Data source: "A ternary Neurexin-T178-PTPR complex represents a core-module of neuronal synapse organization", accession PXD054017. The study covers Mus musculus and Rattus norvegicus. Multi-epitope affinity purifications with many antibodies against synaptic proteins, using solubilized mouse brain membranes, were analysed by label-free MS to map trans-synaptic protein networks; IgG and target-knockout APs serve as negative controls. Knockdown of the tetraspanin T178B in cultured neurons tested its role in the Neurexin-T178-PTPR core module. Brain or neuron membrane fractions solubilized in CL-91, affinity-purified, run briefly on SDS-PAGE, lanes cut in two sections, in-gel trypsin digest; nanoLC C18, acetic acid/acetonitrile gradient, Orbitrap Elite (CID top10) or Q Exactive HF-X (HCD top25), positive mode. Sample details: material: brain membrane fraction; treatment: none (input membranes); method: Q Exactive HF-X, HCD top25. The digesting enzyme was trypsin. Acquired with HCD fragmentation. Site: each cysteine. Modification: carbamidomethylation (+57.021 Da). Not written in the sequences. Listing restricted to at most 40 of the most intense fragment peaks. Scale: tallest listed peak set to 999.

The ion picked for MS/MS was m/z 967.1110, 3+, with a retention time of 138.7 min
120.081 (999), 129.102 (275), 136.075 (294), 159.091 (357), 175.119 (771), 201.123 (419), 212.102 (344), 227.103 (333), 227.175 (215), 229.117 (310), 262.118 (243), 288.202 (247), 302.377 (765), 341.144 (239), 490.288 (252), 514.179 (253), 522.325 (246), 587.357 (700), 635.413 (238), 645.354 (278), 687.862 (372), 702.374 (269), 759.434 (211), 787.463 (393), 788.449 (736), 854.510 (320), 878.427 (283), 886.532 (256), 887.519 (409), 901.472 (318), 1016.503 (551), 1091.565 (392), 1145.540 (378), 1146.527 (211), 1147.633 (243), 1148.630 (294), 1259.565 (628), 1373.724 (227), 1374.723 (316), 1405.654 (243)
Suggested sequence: DLFNAAFVSCWSELNEDQQDELIR
P(correct): 0.90
Lower-ranked matches: none found
Molecular formula: C126H187N33O44S
Calculated mass: 2898.3130 Da
Matched intensity: 33%
Residues whose order the peaks leave open: D1-L2, F3-N15, D20-L22
Peak annotations: y1 +R 175.119 | y2 +I 288.202 | y5 +DEL 645.354 | y7 +QQ 901.472 | y8 +D 1016.503 | y9 +E 1145.540 | b2 +DL 229.117 | a2 201.123 | F immonium 120.081 | W immonium 159.091 | y9 13C 1146.527